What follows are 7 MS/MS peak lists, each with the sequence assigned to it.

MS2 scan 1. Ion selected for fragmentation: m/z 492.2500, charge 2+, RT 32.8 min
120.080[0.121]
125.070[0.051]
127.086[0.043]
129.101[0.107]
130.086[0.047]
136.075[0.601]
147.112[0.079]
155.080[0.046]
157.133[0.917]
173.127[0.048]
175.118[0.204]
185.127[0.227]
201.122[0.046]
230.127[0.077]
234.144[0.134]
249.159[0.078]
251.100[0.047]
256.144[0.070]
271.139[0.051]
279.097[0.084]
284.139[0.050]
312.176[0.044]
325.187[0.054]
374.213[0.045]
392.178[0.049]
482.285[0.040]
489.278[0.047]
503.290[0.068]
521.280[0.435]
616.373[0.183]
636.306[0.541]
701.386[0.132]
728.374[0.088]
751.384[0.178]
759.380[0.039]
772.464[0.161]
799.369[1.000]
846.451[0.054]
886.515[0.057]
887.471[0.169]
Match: ALYDFQAR
Est. probability: 99%
What each peak is:
120.080  immonium F
136.075  immonium Y
157.133  a2
175.118  y1
185.127  b2
251.100  YD-CO internal
279.097  YD internal
374.213  y3
392.178  LYD internal
521.280  y4
636.306  y5
799.369  y6

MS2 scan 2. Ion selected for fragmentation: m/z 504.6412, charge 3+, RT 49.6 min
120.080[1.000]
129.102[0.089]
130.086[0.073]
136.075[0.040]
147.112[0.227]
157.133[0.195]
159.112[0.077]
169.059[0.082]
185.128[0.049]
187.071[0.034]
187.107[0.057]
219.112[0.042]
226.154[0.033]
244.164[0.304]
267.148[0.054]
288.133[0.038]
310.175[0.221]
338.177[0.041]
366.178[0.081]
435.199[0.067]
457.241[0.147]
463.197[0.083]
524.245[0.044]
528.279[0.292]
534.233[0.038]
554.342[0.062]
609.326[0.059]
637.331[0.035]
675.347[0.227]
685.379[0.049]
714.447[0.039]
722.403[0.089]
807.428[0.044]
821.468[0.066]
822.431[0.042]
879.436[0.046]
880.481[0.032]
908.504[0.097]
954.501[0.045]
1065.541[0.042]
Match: RAVINMLQVNILK
Est. probability: 90%
What each peak is:
129.102  y1-H2O
130.086  y1-NH3
147.112  y1
244.164  y4^2
554.342  b5
685.379  b6
714.447  y6
908.504  b8-H2O

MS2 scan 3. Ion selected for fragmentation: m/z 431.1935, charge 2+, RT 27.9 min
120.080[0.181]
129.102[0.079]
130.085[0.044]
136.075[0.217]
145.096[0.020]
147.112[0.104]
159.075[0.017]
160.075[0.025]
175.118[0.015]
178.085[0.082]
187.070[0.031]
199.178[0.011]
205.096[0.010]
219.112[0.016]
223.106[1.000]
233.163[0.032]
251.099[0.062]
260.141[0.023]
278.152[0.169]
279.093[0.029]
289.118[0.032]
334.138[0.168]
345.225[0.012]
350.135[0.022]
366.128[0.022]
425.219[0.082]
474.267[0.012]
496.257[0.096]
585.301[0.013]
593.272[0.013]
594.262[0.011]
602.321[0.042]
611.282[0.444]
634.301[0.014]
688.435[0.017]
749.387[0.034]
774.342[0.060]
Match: SYDAFMK
Est. probability: 99%
What each peak is:
120.080  immonium F
129.102  y1-H2O
130.085  y1-NH3
136.075  immonium Y
147.112  y1
159.075  DA-CO internal
187.070  DA internal
219.112  AF internal
223.106  a2
251.099  b2
260.141  y2-H2O
278.152  y2
334.138  DAF internal
350.135  YDA internal
366.128  b3
425.219  y3
496.257  y4
593.272  y5-H2O
594.262  y5-NH3
611.282  y5
774.342  y6

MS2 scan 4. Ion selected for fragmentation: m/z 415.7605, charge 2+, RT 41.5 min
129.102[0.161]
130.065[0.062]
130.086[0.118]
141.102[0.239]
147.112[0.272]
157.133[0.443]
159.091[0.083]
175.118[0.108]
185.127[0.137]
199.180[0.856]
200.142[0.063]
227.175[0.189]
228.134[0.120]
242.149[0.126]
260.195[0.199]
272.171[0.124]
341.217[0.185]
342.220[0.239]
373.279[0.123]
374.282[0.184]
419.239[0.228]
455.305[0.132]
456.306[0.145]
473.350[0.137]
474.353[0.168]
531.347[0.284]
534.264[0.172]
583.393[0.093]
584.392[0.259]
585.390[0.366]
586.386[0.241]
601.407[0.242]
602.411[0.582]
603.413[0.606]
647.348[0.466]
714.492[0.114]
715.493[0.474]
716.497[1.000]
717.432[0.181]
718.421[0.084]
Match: IWTGILK
Est. probability: 90%
What each peak is:
129.102  y1-H2O
130.086  y1-NH3
147.112  y1
159.091  immonium W
260.195  y2
373.279  y3
531.347  y5
717.432  y6

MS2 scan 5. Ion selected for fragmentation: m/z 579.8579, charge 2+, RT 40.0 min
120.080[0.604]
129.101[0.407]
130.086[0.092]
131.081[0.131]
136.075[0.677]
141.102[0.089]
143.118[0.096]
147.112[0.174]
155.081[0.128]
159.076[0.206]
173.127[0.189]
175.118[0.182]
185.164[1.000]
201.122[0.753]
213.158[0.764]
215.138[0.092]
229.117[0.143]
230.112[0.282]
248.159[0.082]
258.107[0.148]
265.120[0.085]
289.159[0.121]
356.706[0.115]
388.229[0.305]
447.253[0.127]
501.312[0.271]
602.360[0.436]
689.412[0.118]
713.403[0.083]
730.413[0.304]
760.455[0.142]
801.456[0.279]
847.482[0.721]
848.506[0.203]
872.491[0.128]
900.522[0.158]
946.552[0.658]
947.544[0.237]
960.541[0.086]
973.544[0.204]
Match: VLVSATNLITK
Est. probability: 99%
What each peak is:
129.101  y1-H2O
130.086  y1-NH3
147.112  y1
185.164  a2
213.158  b2
248.159  y2
689.412  y6
760.455  y7
847.482  y8
946.552  y9

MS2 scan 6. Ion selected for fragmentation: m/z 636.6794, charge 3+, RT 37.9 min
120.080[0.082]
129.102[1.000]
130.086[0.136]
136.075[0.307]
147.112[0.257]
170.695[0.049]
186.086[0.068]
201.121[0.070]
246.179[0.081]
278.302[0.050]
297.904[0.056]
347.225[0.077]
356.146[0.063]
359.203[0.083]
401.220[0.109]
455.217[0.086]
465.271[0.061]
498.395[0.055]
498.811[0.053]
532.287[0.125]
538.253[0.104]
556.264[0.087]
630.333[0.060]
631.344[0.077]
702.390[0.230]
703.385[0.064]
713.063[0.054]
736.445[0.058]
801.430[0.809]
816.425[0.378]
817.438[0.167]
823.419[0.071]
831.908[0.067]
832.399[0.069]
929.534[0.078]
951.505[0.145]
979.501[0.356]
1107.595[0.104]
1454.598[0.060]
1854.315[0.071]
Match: LRFDVANYKPEEVTVK
Est. probability: 99%
What each peak is:
120.080  immonium F
129.102  y1-H2O
130.086  y1-NH3
136.075  immonium Y
147.112  y1
186.086  AN internal
201.121  VT internal
246.179  y2
347.225  y3
356.146  PEE internal
401.220  y7^2
465.271  y8^2
532.287  b4
630.333  y11-H2O^2
631.344  b5
702.390  b6
801.430  y7
816.425  b7
823.419  b14-NH3^2
929.534  y8
951.505  a8
979.501  b8
1107.595  b9

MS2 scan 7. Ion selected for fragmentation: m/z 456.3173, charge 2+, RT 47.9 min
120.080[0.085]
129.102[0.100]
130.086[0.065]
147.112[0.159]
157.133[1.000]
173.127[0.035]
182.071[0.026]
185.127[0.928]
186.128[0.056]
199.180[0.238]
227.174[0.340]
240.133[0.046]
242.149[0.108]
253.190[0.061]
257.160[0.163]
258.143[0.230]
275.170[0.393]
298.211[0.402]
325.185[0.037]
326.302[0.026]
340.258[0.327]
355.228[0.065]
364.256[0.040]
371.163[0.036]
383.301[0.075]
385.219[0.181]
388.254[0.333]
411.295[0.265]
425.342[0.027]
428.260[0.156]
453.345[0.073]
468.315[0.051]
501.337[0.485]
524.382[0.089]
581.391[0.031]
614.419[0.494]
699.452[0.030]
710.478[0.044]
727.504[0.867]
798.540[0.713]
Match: IALLLIQK
Est. probability: 99%
What each peak is:
129.102  y1-H2O
130.086  y1-NH3
147.112  y1
157.133  a2
185.127  b2
186.128  b2 13C
199.180  LL-CO internal
227.174  LL internal
242.149  IQ internal
257.160  y2-H2O
258.143  y2-NH3
275.170  y2
298.211  b3
340.258  LLL internal
364.256  y6^2
383.301  a4
388.254  y3
411.295  b4
453.345  LLLI internal
468.315  LLIQ internal
501.337  y4
524.382  b5
614.419  y5
710.478  y6-NH3
727.504  y6
798.540  y7

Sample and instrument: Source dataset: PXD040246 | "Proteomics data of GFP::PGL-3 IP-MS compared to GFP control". Species: Caenorhabditis elegans. The peptides come from proteins digested with trypsin. Instrument: Orbitrap Exploris 480; fragmentation: HCD.